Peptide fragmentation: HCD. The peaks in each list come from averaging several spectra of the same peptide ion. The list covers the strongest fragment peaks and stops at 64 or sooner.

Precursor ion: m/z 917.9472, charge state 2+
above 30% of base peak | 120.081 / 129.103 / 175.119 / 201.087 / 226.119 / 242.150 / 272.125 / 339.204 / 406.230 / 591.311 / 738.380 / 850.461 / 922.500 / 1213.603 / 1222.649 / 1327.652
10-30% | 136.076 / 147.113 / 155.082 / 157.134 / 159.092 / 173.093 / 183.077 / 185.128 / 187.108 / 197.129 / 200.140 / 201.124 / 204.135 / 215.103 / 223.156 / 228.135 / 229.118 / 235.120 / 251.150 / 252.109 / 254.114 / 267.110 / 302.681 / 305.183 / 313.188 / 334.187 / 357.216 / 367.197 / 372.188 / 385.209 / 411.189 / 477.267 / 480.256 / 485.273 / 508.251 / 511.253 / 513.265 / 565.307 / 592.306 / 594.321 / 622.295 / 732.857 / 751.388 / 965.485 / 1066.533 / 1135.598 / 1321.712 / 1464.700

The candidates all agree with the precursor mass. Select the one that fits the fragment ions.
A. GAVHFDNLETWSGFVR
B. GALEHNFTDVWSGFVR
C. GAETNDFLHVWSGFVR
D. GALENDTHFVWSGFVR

B, namely GALEHNFTDVWSGFVR.

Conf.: near certain
Peak identities:
ion	m/z
b3+	242.150
y11+	1327.652
y10+	1213.603
imm F	120.081
y1+	175.119
y7+	850.461
y9+	1066.533
y6+	751.388
b5+	508.251
a5+	480.256
y8+	965.485
b6+	622.295
y12++	732.857
y5+	565.307
y12+	1464.700
imm W	159.092